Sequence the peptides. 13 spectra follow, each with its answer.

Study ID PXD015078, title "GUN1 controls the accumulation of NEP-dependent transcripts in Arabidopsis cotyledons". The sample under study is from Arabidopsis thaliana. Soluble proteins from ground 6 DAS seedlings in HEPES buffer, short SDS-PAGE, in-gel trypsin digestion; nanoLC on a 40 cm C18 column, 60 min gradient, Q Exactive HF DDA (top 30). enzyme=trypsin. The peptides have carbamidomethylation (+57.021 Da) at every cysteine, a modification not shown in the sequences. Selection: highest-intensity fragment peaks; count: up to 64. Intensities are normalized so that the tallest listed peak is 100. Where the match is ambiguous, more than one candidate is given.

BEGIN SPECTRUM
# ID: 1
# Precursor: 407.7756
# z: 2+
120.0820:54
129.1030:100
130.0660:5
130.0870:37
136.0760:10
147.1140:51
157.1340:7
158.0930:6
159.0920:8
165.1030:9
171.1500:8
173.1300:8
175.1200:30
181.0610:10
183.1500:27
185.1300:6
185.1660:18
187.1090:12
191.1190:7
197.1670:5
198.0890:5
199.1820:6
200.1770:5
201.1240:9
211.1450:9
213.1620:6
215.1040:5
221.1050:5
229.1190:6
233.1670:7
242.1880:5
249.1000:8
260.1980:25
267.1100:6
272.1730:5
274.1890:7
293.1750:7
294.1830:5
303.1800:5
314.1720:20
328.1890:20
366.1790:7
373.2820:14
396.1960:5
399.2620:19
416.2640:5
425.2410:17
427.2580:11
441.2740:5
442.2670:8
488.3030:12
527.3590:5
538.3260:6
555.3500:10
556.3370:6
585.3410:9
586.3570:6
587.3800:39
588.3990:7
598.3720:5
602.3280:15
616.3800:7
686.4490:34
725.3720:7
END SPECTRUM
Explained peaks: {"y1-H2O": 129.1030, "y1-NH3": 130.0870, "y1": 147.1140, "a2": 200.1770, "b2-NH3": 211.1450, "y2-H2O": 242.1880, "y2": 260.1980, "int(VVD)": 314.1720, "int(VDI)": 328.1890, "y3": 373.2820, "p-NH3++": 399.2620, "b4-NH3": 425.2410, "int(VVDI)": 427.2580, "int(VDIL)": 441.2740, "b4": 442.2670, "y4": 488.3030, "a5": 527.3590, "b5-NH3": 538.3260, "b5": 555.3500, "y5": 587.3800, "y6": 686.4490}
Proposed peptide: KVVDILK (very high)

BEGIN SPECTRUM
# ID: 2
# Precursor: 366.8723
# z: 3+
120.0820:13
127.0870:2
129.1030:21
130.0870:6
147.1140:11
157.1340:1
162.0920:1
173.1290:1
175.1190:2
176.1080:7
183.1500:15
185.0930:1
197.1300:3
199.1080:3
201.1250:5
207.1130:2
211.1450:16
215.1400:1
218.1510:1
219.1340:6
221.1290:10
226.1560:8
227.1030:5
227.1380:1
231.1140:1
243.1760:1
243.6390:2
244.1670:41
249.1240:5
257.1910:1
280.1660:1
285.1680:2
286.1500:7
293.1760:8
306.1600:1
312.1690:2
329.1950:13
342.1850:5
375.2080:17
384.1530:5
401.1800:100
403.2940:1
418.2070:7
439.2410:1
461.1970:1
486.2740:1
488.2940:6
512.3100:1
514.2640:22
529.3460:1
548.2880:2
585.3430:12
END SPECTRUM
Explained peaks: {"y1-H2O": 129.1030, "y1-NH3": 130.0870, "y1": 147.1140, "int(IP-CO)": 183.1500, "int(IP)": 211.1450, "y2-H2O": 226.1560, "y2-NH3": 227.1380, "y2": 244.1670, "b4-NH3++": 249.1240, "b2": 286.1500, "y5++": 293.1760, "b5++": 306.1600, "int(PIM)": 342.1850, "y3": 375.2080, "b3-NH3": 384.1530, "b3": 401.1800, "int(PIMP)": 439.2410, "y4": 488.2940, "b4": 514.2640, "y5": 585.3430}
Proposed peptide: REDIPIMPK (very high)

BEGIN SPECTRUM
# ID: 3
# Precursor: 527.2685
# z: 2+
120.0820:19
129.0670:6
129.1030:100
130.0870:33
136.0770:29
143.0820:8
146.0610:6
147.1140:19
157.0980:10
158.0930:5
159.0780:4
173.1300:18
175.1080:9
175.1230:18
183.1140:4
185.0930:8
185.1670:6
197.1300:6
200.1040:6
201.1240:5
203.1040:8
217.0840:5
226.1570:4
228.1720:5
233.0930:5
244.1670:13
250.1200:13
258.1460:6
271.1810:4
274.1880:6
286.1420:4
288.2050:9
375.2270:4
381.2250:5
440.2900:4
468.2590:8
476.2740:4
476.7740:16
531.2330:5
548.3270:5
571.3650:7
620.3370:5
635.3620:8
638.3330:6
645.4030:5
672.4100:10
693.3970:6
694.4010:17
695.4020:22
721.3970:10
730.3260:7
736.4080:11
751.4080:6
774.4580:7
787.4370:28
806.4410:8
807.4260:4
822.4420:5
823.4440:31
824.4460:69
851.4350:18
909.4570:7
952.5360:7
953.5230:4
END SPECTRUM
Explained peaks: {"y1-NH3": 158.0930, "a2": 175.1080, "y1": 175.1230, "b2-H2O": 185.0930, "b2": 203.1040, "y2-NH3": 271.1810, "y2": 288.2050, "y4": 548.3270, "y5": 635.3620, "y6-CH4SO": 672.4100, "y6": 736.4080, "y7-CH4SO": 787.4370, "y7": 851.4350}
Proposed peptide: TTDTSLM(ox)LR (high)

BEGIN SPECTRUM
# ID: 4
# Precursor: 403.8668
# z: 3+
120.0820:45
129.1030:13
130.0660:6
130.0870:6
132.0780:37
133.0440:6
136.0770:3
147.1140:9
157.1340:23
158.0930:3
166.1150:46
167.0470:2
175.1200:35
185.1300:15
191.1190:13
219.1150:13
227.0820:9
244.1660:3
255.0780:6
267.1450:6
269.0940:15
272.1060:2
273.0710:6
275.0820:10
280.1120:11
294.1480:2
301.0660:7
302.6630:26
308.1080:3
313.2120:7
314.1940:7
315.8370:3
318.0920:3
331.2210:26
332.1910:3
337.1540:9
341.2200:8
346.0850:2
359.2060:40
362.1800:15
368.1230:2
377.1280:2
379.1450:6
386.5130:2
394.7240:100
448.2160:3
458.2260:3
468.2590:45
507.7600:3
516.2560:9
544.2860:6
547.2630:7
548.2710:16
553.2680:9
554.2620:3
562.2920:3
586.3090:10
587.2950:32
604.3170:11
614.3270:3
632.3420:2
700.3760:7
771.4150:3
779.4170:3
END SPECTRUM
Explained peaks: {"imm F": 120.0820, "imm C(cam)": 133.0440, "int(AI-CO)": 157.1340, "y1-NH3": 158.0930, "y2++": 166.1150, "y1": 175.1200, "int(AI)": 185.1300, "int(FA-CO)": 191.1190, "int(FA)": 219.1150, "y4++": 267.1450, "b2": 275.0820, "int(CF-CO)": 280.1120, "y5-NH3++": 294.1480, "y5++": 302.6630, "int(CF)": 308.1080, "y2-H2O": 313.2120, "y2-NH3": 314.1940, "y2": 331.2210, "y6++": 359.2060, "int(CFA)": 379.1450, "y7++": 394.7240, "y8++": 468.2590, "y4-NH3": 516.2560, "y9++": 548.2710, "y5-H2O": 586.3090, "y5-NH3": 587.2950, "y5": 604.3170, "y6-NH3": 700.3760, "y7-NH3": 771.4150}
Proposed peptide: NCFAIASDRR (very high)

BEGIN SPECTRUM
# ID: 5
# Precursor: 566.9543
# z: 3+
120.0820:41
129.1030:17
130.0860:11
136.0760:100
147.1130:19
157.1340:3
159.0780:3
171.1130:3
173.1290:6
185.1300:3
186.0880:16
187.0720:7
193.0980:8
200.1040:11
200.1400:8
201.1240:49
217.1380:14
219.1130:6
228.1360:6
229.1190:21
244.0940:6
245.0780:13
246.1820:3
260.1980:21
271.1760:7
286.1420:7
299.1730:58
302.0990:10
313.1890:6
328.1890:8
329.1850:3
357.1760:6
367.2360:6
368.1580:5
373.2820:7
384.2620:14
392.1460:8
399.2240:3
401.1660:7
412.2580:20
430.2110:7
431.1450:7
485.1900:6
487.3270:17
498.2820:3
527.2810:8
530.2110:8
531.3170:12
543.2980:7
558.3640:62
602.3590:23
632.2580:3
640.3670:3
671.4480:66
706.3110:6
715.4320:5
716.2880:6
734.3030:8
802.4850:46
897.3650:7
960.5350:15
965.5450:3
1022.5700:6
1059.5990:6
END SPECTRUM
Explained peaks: {"imm F": 120.0820, "a2": 129.1030, "y1-NH3": 130.0860, "imm Y": 136.0760, "y1": 147.1130, "int(LA-CO)": 157.1340, "int(GE-CO)": 159.0780, "int(LA)": 185.1300, "int(AN)": 186.0880, "int(GE)": 187.0720, "int(NI-CO)": 200.1400, "int(NI)": 228.1360, "int(ED)": 245.0780, "y2": 260.1980, "y5-NH3++": 271.1760, "b3": 286.1420, "int(LAN)": 299.1730, "int(GED)": 302.0990, "y3": 373.2820, "int(DEF)": 392.1460, "b4": 401.1660, "int(LANI)": 412.2580, "int(MLAN)": 430.2110, "int(GEDE)": 431.1450, "y4": 487.3270, "b5": 530.2110, "y5": 558.3640, "y6": 671.4480, "a7": 706.3110, "b7-H2O": 716.2880, "b7": 734.3030, "y7": 802.4850, "b8": 897.3650, "y8": 965.5450, "y9": 1022.5700}
Proposed peptide: VGEDEFGYMLANILK (very high)

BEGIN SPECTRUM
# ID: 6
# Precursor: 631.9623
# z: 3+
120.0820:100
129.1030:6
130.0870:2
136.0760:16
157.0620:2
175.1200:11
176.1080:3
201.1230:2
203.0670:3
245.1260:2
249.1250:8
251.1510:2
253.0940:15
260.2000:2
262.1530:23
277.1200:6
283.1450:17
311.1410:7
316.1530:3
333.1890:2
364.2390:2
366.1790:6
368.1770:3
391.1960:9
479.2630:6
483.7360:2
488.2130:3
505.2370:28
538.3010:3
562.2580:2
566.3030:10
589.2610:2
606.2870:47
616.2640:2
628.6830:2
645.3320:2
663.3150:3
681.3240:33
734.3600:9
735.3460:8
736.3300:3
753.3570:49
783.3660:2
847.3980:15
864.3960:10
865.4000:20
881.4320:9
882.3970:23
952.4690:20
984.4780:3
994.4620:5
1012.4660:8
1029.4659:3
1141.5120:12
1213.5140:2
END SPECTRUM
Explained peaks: {"imm F": 120.0820, "y1": 175.1200, "b2": 203.0670, "y2-NH3": 245.1260, "int(FT)": 249.1250, "int(LH)": 251.1510, "int(HD)": 253.0940, "y2": 262.1530, "int(FE)": 277.1200, "b3": 316.1530, "int(LLH)": 364.2390, "int(LHD)": 366.1790, "y6-H2O++": 368.1770, "y3": 391.1960, "int(DLLH)": 479.2630, "y4-NH3": 488.2130, "y4": 505.2370, "a5": 538.3010, "b10-H2O++": 562.2580, "b5": 566.3030, "y5-NH3": 589.2610, "y5": 606.2870, "b6-H2O": 663.3150, "b6": 681.3240, "y6-H2O": 735.3460, "y6-NH3": 736.3300, "y6": 753.3570, "b8-H2O": 847.3980, "y7-H2O": 864.3960, "b8": 865.4000, "y7": 882.3970, "a9": 984.4780, "b9-H2O": 994.4620, "b9": 1012.4660, "y8": 1029.4659, "b10": 1141.5120}
Proposed peptide: SDLLHDPSFEFTNESR (very high)

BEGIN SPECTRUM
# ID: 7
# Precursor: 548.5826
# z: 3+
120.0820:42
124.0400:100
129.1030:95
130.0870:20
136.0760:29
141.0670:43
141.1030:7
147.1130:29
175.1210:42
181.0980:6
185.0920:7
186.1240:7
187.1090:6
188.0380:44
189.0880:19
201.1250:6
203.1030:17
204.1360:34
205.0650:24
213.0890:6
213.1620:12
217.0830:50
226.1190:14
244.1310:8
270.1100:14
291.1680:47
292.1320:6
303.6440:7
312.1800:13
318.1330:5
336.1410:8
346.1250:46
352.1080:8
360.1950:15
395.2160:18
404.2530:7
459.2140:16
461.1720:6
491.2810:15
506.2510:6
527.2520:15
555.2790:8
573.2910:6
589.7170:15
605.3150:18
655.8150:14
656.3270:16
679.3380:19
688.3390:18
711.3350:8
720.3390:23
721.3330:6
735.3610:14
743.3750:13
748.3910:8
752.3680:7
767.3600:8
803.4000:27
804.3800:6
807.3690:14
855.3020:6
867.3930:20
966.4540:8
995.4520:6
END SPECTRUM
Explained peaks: {"y1-H2O": 129.1030, "y1-NH3": 130.0870, "b2-CH4SO": 141.0670, "y1": 147.1130, "y2-H2O": 186.1240, "y2-NH3": 187.1090, "y2": 204.1360, "b2": 205.0650, "b3-CH4SO": 270.1100, "y3": 291.1680, "int(ETD)": 346.1250, "y4": 404.2530, "y5": 491.2810, "p-CH4SO+++": 527.2520, "y6": 605.3150, "y12++": 655.8150, "y13-CH4SO++": 688.3390, "y13-H2O++": 711.3350, "y13++": 720.3390, "y7": 752.3680, "y8": 867.3930, "y9": 966.4540}
Proposed peptide: GM(ox)ETDKVDM(ox)NSISGK (very high)

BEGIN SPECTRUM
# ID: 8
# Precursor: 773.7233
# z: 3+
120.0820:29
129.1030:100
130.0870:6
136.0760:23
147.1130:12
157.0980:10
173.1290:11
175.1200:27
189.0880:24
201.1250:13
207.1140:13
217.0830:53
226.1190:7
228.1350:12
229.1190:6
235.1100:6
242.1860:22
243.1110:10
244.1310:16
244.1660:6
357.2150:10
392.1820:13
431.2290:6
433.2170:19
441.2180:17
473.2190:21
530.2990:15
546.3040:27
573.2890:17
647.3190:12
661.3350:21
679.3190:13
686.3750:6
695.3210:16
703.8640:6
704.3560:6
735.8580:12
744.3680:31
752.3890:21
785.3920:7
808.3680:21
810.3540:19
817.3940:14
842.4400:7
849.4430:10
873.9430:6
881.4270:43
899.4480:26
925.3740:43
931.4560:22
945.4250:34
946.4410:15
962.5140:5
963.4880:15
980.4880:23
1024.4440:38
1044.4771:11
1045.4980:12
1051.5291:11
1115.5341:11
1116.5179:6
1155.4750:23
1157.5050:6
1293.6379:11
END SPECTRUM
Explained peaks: {"imm Y": 136.0760, "y1": 175.1200, "a2": 189.0880, "b2": 217.0830, "int(LKD)": 357.2150, "int(DLY)": 392.1820, "y4": 433.2170, "y8-CH4SO++": 441.2180, "y8++": 473.2190, "y5": 546.3040, "b5": 573.2890, "y12-CH4SO++": 647.3190, "y6": 661.3350, "y12++": 679.3190, "b6": 686.3750, "y13-CH4SO++": 703.8640, "y13++": 735.8580, "y7-CH4SO": 744.3680, "p-CH4SO+++": 752.3890, "y14-CH4SO++": 785.3920, "y7": 808.3680, "y14++": 817.3940, "b7": 849.4430, "y15++": 873.9430, "y8-CH4SO": 881.4270, "y16-CH4SO++": 899.4480, "y16++": 931.4560, "y8": 945.4250, "b8": 962.5140, "y9": 1044.4771, "y10-CH4SO": 1051.5291, "y10": 1115.5341, "y12-CH4SO": 1293.6379}
Proposed peptide: SELKDLYINQAVHM(ox)DISGNR (very high)

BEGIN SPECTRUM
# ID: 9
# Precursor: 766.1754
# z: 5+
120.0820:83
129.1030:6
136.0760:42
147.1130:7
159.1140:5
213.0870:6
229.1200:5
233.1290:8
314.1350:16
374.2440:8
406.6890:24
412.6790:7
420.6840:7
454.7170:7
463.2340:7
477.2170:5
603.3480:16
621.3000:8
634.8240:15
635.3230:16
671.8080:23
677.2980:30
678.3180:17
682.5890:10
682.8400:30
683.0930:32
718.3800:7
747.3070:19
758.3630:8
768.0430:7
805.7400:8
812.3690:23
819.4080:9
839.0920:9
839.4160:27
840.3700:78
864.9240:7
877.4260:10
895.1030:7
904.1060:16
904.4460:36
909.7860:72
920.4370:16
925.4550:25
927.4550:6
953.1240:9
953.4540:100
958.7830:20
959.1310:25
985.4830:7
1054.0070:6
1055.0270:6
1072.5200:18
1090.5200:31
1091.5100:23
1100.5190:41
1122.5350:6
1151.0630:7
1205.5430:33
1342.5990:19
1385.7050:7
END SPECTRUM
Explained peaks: {"imm F": 120.0820, "y1-H2O": 129.1030, "imm Y": 136.0760, "y1": 147.1130, "y3++": 159.1140, "int(PD)": 213.0870, "int(PDT)": 314.1350, "y4": 374.2440, "b6++": 420.6840, "y6": 603.3480, "int(PDTIGH)": 621.3000, "y12++": 671.8080, "b5": 677.2980, "y7": 718.3800, "a6": 812.3690, "y23+++": 839.0920, "b6": 840.3700, "y16++": 864.9240, "y24+++": 877.4260, "y8": 904.4460, "y25+++": 909.7860, "b15-H2O++": 920.4370, "a7": 925.4550, "b7": 953.4540, "y26+++": 958.7830, "y18++": 985.4830, "y19++": 1054.0070, "y10-H2O": 1072.5200, "y10": 1090.5200, "b8": 1100.5190, "y20++": 1122.5350, "y21++": 1151.0630, "y11": 1205.5430, "y12": 1342.5990}
Proposed peptide: YRNENYLFPDTIGHHIQSVTVHDGEWDTQGGIK (very high)

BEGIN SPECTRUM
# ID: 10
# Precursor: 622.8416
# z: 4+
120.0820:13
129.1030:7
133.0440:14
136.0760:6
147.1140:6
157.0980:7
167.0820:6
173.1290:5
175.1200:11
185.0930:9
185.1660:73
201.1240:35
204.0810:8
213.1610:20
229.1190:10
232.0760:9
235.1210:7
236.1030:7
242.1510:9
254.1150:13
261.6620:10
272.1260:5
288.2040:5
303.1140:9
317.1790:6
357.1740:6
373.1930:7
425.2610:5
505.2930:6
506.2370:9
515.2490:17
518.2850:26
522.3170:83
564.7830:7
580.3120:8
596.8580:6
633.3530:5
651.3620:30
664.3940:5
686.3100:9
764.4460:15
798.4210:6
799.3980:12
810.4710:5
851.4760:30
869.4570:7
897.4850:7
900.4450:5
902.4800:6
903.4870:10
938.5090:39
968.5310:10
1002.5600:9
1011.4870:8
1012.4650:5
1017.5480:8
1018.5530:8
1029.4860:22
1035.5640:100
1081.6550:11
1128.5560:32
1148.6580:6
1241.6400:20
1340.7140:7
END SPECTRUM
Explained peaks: {"imm F": 120.0820, "imm C(cam)": 133.0440, "int(PS-CO)": 157.0980, "int(PS-H2O)": 167.0820, "int(SI-CO)": 173.1290, "y1": 175.1200, "int(PS)": 185.0930, "a2": 185.1660, "int(SI)": 201.1240, "int(CA-CO)": 204.0810, "b2": 213.1610, "int(EV)": 229.1190, "int(CA)": 232.0760, "int(PH)": 235.1210, "int(PSS-H2O)": 254.1150, "y4++": 261.6620, "int(PSS)": 272.1260, "y2": 288.2040, "int(CAA)": 303.1140, "y5-H2O++": 317.1790, "b3": 373.1930, "y3": 425.2610, "y4-NH3": 505.2930, "y9++": 518.2850, "y4": 522.3170, "y5-H2O": 633.3530, "y5": 651.3620, "y6": 764.4460, "y7": 851.4760, "y8": 938.5090, "y9-H2O": 1017.5480, "y9-H2O isotope": 1018.5530, "y9": 1035.5640, "y10": 1148.6580, "b11": 1241.6400, "b12": 1340.7140}
Proposed peptide: LVCAAFVHLTEVLPSSIEPHLR (very high)

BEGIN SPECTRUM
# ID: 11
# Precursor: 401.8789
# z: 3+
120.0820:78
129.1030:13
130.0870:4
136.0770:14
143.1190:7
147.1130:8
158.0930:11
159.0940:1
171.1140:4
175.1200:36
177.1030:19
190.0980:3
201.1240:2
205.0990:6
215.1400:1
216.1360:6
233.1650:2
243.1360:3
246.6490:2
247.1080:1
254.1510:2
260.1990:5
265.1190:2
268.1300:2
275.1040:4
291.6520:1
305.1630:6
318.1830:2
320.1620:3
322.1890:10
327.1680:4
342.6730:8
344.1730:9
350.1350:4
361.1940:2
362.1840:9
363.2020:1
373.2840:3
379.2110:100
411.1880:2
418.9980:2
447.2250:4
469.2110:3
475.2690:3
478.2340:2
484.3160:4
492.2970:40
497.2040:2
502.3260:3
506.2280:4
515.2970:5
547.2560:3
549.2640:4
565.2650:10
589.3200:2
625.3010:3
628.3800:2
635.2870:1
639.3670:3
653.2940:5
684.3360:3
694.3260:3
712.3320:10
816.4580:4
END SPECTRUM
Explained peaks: {"imm F": 120.0820, "imm Y": 136.0770, "int(LG-CO)": 143.1190, "y1-NH3": 158.0930, "int(LG)": 171.1140, "y1": 175.1200, "int(GF-CO)": 177.1030, "int(GF)": 205.0990, "b2": 216.1360, "y4++": 246.6490, "y2-NH3": 305.1630, "int(GFL)": 318.1830, "y2": 322.1890, "b3-H2O": 327.1680, "int(EYG)": 350.1350, "y3-NH3": 362.1840, "y3": 379.2110, "y4-NH3": 475.2690, "int(KEYG)": 478.2340, "y4": 492.2970, "int(EYGF)": 497.2040, "b5-H2O": 547.2560, "b5": 565.2650, "y5": 639.3670, "a6": 684.3360, "b6-H2O": 694.3260, "b6": 712.3320}
Proposed peptide: SKEYGFLGFR (very high)

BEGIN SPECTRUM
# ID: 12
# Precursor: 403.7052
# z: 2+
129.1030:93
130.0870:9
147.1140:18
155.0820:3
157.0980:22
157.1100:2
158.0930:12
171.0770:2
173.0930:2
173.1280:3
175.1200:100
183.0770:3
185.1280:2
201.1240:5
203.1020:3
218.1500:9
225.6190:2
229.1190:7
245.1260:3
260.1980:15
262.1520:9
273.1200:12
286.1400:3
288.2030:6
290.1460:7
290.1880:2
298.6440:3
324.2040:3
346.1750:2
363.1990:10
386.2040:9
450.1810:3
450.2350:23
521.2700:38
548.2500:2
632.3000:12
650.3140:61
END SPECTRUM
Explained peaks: {"a2": 129.1030, "b2": 157.0980, "y1-H2O": 157.1100, "y1-NH3": 158.0930, "y1": 175.1200, "int(VE-CO)": 201.1240, "y4++": 225.6190, "int(VE)": 229.1190, "y2-NH3": 245.1260, "y2": 262.1520, "b3": 286.1400, "y3-NH3": 346.1750, "y3": 363.1990, "y4": 450.2350, "y5": 521.2700, "b7": 632.3000, "y6": 650.3140}
Proposed peptide: GVEASTSR (very high)

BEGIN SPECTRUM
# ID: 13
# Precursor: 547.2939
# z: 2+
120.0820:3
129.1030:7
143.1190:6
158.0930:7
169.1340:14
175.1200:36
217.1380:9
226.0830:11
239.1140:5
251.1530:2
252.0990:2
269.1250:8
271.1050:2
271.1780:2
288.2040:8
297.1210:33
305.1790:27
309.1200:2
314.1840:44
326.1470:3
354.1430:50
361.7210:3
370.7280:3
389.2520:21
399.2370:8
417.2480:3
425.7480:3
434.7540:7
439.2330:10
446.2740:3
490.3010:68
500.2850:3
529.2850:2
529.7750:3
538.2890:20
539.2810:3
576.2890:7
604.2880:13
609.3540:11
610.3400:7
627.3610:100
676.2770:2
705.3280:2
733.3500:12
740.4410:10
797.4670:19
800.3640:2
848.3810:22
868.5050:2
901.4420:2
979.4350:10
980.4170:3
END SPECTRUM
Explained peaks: {"y1-NH3": 158.0930, "y1": 175.1200, "b2": 226.0830, "int(HT)": 239.1140, "int(IH)": 251.1530, "a3": 269.1250, "y2-NH3": 271.1780, "y2": 288.2040, "b3": 297.1210, "y5-H2O++": 305.1790, "y5++": 314.1840, "a4": 326.1470, "b4": 354.1430, "y6-H2O++": 361.7210, "y6++": 370.7280, "y3": 389.2520, "y7++": 399.2370, "y8-H2O++": 425.7480, "y8++": 434.7540, "y4": 490.3010, "p-H2O++": 538.2890, "a6": 576.2890, "b6": 604.2880, "y5-H2O": 609.3540, "y5-NH3": 610.3400, "y5": 627.3610, "y6": 740.4410, "y7": 797.4670, "y8": 868.5050}
Proposed peptide: (pyro)-QNAGIHTTIR (very high)